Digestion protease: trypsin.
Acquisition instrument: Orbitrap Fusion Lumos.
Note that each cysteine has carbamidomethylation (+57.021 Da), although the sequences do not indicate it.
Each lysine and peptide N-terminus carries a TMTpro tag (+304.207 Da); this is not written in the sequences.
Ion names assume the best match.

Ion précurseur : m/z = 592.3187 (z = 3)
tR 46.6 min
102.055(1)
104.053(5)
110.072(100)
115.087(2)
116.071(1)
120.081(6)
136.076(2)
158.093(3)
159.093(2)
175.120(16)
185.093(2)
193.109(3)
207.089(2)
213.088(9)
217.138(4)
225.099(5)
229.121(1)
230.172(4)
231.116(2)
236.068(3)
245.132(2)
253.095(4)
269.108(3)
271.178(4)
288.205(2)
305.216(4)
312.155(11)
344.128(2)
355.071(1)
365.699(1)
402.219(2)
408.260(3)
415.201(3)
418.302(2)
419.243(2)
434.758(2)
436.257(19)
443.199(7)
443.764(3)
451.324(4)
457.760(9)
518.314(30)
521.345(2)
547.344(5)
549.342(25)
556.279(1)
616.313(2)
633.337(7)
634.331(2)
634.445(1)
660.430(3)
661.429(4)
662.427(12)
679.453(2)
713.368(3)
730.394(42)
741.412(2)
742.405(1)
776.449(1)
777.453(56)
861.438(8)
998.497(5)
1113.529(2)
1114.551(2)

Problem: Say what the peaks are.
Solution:
| m/z | ion |
|---|---|
| 175.12 | y1 |
| 288.21 | y2 |
| 419.24 | y3 |
| 518.31 | y4 |
| 633.34 | y5 |
| 730.39 | y6 |
| 365.70 | y6^2+ |
| 861.44 | y7 |
| 998.50 | y8 |
| 1113.53 | y9 |
| 436.26 | b1 |
| 549.34 | b2 |
| 662.43 | b3 |
| 777.45 | b4 |
| 457.76 | b5^2+ |
| 158.09 | y1-NH3 |
| 271.18 | y2-NH3 |
| 402.22 | y3-NH3 |
| 616.31 | y5-NH3 |
| 713.37 | y6-NH3 |
| 408.26 | a1 |
| 521.35 | a2 |
| 185.09 | PD-CO internal |
| 213.09 | PD internal |
| 217.14 | MI-CO internal |
| 225.10 | DH-CO internal |
| 229.12 | ID internal |
| 231.12 | VM internal |
| 245.13 | MI internal |
| 253.10 | DH internal |
| 269.11 | HM internal |
| 312.16 | PDV internal |
| 344.13 | MPD internal |
| 443.20 | MPDV internal |
| 556.28 | PDVMI internal |
| 104.05 | imm M |
| 110.07 | imm H |
| 305.22 | whole tag |

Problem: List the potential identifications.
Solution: MLIDHMPDVMIR
Conf.: high
Lower-ranked matches: none

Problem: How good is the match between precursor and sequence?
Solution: +4.4 ppm, based on a calculated m/z of 592.3161.

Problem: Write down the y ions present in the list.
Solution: y1, y2, y3, y4, y5, y6, y7, y8 and y9.

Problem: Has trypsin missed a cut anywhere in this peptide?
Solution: None.